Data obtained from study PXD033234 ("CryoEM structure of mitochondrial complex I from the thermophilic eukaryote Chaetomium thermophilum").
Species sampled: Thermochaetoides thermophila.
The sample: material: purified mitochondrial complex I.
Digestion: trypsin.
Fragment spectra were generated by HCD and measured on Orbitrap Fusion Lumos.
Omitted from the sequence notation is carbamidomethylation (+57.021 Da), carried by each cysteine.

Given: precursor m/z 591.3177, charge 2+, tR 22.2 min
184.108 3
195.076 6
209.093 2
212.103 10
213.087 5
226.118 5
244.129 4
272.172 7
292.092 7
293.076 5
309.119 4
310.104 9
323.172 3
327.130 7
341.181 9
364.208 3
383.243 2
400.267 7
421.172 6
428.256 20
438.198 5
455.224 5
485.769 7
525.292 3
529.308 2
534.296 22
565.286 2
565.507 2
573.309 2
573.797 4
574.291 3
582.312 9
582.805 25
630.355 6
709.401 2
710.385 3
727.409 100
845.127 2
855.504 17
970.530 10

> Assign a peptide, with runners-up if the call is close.
NPDKPTEKPR
Est. probability: 99%

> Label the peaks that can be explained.
y_6 = 727.409; parent-NH3++ = 582.805; y_9++ = 534.296; y_7++ = 428.256; y_7 = 855.504; y_8 = 970.530; b_2 = 212.103; parent-H2O++ = 582.312; b_3-NH3 = 310.104; int. PDK = 341.181; b_3 = 327.130; y_8++ = 485.769; y_3 = 400.267; y_2 = 272.172; b_2-NH3 = 195.076; y_5 = 630.355; b_4 = 455.224; b_4-NH3 = 438.198; int. PD = 213.087; b_3-H2O = 309.119; int. DK = 244.129; a_2 = 184.108; y_6++ = 364.208; y_6-NH3 = 710.385; y_9-H2O++ = 525.292; y_3-NH3 = 383.243; y_4 = 529.308; y_6-H2O = 709.401